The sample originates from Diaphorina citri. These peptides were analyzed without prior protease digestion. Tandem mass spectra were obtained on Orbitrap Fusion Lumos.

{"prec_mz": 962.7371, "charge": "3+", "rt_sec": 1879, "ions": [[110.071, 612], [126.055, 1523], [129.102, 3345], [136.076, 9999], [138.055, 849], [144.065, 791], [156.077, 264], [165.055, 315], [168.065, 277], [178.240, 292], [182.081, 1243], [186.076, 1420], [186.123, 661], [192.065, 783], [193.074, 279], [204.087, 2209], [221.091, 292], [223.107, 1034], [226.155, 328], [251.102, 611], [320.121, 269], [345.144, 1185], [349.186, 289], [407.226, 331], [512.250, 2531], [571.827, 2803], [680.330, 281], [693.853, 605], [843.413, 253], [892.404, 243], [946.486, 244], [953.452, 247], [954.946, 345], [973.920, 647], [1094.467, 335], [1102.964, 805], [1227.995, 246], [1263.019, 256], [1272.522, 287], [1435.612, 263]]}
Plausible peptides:
1) YGKYPAGYDYDRGYNYNSGYSSYY: very likely
Calculated mass: 2885.1882 Da; Precursor mass error: +0.5 ppm; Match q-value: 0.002; From protein: Keratin-associated protein 19-2-like isoform X1 (LOC103514844, A0A1S4EIP7); Organism: Diaphorina citri; Order not shown by the fragments: Y1-G2, P5-A6, G7-Y16, N17-G19, Y20-S22
Marked peaks:
136.08,immonium Y
182.08,y1
186.12,internal GK
221.09,b2
223.11,internal YS-28
251.10,internal YS
345.14,y2
349.19,b3
512.25,b4
680.33,b6
973.92,b16^2
1094.47,b19-17^2
1102.96,b19^2
1263.02,b22-17^2